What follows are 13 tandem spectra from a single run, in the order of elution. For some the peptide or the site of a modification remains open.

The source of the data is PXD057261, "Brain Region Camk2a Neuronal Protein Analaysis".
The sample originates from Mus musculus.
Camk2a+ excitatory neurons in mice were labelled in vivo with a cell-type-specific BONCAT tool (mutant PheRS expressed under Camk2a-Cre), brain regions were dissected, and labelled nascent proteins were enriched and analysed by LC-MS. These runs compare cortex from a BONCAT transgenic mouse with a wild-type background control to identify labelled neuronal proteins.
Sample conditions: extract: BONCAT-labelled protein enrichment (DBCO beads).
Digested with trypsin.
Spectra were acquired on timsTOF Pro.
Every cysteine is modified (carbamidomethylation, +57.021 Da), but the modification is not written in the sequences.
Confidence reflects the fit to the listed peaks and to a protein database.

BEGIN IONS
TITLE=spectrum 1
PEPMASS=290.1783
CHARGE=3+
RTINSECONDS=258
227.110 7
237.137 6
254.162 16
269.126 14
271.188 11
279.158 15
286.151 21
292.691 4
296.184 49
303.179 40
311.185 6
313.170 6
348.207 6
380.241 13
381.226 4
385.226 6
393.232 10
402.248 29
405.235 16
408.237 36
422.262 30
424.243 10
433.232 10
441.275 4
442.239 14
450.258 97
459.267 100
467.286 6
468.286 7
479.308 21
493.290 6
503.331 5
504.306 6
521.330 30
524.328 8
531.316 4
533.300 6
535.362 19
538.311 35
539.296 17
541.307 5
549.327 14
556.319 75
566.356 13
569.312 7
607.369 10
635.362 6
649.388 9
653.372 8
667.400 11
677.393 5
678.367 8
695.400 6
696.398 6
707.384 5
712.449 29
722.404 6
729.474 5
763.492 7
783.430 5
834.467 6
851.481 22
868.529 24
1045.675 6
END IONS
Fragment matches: 303.179 = y2, 402.248 = y3, 459.267 = y4, 556.319 = y5, 467.286 = b4, 566.356 = b5, 286.151 = y2-NH3, 442.239 = y4-NH3, 539.296 = y5-NH3, 695.400 = y6-NH3, 296.184 = b2-NH3, 450.258 = b4-NH3, 549.327 = b5-NH3, 677.393 = b6-NH3, 868.529 = precursor, 254.162 = internal-RP, 311.185 = internal-RPG
What it could be:
1) RRPGVQR, favoured, 80%

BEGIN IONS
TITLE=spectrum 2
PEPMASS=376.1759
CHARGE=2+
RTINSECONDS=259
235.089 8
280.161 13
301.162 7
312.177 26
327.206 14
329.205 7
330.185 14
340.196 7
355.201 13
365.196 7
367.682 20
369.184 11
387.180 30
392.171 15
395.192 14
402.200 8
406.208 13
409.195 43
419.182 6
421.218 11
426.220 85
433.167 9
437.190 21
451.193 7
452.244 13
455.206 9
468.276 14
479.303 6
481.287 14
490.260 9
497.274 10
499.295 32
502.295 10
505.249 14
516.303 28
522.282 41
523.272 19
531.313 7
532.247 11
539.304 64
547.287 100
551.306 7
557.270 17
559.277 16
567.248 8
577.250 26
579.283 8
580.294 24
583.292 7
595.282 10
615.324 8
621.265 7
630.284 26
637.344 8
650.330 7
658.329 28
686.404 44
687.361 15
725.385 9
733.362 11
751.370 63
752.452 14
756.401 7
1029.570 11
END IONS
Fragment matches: -
What it could be: no reliable match

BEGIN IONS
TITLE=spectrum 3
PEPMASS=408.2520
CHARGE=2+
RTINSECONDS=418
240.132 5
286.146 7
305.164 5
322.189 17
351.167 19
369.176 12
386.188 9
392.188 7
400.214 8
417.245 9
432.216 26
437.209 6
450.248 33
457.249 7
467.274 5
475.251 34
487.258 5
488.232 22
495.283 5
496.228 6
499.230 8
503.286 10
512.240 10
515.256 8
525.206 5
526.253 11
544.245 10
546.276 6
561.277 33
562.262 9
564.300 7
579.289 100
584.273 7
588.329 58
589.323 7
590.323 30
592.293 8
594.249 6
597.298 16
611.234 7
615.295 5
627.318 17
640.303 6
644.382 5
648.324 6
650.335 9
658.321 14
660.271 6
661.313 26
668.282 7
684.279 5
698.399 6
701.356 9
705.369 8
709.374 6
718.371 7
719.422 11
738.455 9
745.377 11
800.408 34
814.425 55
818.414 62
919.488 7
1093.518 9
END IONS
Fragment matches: -
What it could be: unassigned

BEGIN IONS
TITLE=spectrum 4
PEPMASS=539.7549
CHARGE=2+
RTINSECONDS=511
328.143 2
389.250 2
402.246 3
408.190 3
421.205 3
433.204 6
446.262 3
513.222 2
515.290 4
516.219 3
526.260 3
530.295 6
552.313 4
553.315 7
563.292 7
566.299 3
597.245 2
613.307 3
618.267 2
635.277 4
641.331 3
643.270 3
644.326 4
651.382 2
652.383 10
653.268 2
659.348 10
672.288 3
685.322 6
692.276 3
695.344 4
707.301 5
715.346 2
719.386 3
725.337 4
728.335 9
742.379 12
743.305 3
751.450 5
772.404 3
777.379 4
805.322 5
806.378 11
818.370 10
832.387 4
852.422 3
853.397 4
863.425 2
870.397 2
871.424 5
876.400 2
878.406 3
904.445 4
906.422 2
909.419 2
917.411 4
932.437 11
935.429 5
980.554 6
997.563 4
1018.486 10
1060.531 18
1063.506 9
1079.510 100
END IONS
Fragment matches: -
What it could be: no confident match

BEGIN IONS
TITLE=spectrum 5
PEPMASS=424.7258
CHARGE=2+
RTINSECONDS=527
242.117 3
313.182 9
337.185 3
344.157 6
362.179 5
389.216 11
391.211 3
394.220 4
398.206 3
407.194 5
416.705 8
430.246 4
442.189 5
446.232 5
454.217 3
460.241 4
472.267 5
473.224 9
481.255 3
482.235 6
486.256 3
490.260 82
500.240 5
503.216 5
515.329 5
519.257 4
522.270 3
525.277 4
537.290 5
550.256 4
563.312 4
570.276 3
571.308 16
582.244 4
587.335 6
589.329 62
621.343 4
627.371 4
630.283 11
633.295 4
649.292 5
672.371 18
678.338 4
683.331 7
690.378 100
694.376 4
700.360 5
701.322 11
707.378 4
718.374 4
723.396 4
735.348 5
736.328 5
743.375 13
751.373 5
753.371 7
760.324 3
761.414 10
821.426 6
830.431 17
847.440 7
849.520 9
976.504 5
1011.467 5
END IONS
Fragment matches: -
What it could be: unassigned

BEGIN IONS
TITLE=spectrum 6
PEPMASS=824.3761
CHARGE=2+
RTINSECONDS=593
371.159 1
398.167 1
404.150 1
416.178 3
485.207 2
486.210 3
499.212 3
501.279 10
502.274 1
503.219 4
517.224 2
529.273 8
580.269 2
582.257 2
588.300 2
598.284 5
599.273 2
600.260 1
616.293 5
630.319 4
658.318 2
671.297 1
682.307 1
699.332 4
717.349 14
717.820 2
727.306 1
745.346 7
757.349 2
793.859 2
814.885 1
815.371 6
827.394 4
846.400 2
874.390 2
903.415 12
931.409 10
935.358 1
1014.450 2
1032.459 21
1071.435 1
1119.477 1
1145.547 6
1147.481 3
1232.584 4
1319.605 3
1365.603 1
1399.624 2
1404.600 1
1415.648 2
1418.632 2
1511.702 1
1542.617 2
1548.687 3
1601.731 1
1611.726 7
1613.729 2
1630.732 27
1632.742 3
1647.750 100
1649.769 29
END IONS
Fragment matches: -
What it could be: unidentified

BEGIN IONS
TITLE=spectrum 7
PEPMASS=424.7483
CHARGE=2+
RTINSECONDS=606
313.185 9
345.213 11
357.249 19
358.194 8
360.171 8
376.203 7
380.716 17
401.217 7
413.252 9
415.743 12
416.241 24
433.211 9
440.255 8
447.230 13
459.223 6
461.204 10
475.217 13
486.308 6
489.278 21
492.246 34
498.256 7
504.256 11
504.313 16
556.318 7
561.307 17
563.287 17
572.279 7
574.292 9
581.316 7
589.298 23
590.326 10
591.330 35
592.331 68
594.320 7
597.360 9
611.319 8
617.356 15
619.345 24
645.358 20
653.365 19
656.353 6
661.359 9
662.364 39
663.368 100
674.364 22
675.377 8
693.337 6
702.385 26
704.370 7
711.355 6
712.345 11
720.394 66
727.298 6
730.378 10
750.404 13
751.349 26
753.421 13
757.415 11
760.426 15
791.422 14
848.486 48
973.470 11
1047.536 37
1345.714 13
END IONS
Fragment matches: 357.249 = y3, 504.313 = y4, 619.345 = y5, 720.394 = y6, 492.246 = b4, 589.298 = b5, 702.385 = b6, 486.308 = y4-H2O, 475.217 = b4-NH3, 572.279 = b5-NH3, 561.307 = a5, 415.743 = precursor-H2O(2+), 848.486 = precursor, 461.204 = internal-TDFP
What it could be:
1) KTDFPIK, probable, 95%
Molecular formula: C40H65N9O11
Explained intensity: 29%
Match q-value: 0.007
From protein: Protein numb homolog (Numb, Q9QZS3)

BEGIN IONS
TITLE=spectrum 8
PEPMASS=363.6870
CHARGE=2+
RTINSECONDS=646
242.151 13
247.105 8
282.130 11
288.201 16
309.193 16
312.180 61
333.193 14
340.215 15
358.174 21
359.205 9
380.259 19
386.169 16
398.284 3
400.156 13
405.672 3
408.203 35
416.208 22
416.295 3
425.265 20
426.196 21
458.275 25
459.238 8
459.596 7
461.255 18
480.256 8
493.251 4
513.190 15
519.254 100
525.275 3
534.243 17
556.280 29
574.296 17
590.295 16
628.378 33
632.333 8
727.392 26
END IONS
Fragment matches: -
What it could be: unassigned

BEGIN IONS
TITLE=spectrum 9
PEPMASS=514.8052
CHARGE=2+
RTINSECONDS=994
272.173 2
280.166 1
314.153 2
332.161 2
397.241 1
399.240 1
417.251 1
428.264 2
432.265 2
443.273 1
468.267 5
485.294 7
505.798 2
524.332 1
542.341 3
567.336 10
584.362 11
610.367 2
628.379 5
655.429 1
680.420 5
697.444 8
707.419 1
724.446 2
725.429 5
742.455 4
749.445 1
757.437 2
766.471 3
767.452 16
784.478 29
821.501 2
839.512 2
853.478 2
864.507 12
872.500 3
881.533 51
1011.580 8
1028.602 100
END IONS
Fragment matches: -
What it could be: unidentified

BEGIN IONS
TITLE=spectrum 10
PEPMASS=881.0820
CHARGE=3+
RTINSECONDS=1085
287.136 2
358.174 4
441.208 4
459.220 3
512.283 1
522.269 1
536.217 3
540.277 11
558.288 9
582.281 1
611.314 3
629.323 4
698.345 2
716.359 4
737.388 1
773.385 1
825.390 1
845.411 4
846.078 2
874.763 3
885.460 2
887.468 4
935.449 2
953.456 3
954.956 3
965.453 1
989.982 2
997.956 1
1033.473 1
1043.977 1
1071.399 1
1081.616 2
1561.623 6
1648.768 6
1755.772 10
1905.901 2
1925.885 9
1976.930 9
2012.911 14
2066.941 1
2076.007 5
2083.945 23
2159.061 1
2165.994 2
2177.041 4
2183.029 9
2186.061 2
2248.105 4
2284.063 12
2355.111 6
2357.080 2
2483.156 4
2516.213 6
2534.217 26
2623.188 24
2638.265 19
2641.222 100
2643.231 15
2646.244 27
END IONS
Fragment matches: -
What it could be: not identified

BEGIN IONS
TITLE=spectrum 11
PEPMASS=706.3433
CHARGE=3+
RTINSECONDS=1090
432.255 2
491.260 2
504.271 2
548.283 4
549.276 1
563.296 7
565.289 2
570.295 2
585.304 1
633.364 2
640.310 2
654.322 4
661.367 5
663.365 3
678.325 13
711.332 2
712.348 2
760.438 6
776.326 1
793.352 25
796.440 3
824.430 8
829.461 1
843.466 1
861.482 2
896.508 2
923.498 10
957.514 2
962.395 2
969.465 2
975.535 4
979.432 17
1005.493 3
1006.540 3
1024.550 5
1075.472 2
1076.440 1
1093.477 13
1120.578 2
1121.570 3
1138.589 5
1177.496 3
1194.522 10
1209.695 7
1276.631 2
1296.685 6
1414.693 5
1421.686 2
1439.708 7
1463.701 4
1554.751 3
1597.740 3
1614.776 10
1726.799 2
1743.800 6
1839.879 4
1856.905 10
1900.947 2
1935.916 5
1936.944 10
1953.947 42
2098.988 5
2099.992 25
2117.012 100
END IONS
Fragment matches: -
What it could be: not identified

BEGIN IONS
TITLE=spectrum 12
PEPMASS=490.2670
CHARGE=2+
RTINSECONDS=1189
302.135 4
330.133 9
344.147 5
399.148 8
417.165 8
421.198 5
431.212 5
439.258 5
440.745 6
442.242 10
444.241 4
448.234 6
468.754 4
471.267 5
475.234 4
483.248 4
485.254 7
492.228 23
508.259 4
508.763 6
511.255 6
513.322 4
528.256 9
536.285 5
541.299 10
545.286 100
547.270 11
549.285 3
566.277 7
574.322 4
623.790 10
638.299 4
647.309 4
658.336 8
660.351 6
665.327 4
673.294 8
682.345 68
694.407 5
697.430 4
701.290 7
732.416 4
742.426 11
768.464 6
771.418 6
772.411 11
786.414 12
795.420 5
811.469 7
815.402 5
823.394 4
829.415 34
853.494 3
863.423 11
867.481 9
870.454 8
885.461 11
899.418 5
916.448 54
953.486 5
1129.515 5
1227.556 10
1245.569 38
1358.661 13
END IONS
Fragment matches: -
What it could be: unidentified

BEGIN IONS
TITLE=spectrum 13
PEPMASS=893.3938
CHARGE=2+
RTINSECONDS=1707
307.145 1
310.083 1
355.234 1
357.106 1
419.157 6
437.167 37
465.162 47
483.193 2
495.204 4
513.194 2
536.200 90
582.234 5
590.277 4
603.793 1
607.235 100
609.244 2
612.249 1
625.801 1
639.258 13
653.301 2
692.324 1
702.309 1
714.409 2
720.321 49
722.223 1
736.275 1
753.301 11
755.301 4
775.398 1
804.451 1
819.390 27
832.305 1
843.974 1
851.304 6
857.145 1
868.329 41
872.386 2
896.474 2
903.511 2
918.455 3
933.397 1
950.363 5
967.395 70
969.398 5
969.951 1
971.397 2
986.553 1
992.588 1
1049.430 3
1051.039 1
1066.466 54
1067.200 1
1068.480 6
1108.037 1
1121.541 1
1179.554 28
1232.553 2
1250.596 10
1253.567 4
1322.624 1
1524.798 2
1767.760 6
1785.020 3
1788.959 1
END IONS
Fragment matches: -
What it could be: unknown